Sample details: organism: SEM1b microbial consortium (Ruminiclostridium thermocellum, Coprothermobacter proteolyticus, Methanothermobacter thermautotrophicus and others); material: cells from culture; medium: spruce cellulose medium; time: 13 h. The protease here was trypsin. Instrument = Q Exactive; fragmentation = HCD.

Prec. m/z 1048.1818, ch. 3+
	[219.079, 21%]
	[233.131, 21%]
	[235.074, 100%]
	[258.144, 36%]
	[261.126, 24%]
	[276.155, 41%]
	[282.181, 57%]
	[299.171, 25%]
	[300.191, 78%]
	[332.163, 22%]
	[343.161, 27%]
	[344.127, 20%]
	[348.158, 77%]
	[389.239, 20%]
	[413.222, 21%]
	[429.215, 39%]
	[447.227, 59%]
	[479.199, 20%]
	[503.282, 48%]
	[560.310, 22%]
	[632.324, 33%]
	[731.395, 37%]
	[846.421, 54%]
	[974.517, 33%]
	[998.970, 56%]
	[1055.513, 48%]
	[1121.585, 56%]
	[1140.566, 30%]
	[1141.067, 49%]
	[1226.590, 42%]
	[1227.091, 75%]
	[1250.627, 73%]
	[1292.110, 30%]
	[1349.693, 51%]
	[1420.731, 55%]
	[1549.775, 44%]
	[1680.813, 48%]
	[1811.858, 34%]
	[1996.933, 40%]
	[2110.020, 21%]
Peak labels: 276.155 y2 | 389.239 y3 | 503.282 y4 | 632.324 y5 | 731.395 y6 | 846.421 y7 | 974.517 y8 | 1121.585 y9 | 1250.627 y10 | 1349.693 y11 | 1420.731 y12 | 1549.775 y13 | 1680.813 y14 | 1811.858 y15 | 1996.933 y17 | 998.970 y17++ | 2110.020 y18 | 1055.513 y18++ | 1140.566 y20++ | 1226.590 y22++ | 1292.110 y23++ | 300.191 b3 | 447.227 b4 | 560.310 b5 | 258.144 y2-H2O | 282.181 b3-H2O | 429.215 b4-H2O | 233.131 int(M[+15.9949]I-CO) | 235.074 int(SM[+15.9949]) | 261.126 int(M[+15.9949]I) | 299.171 int(LGQ) | 343.161 int(VEN) | 348.158 int(SM[+15.9949]I) | 479.199 int(SM[+15.9949]IM) | 1141.067 y20++ isotope | 1227.091 y22++ isotope
Peptide call: IVSM[+15.9949]IMGDGILGQMMEAVEFKDVENIEK - high
Formula: C135H224N32O45S4
Monoisotopic mass: 3141.5106 Da
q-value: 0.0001
Protein's organism: Acetivibrio thermocellus
Residues whose order the peaks leave open: I1-S3, G7-D8, G9-I10, G12-Q13, E27-K28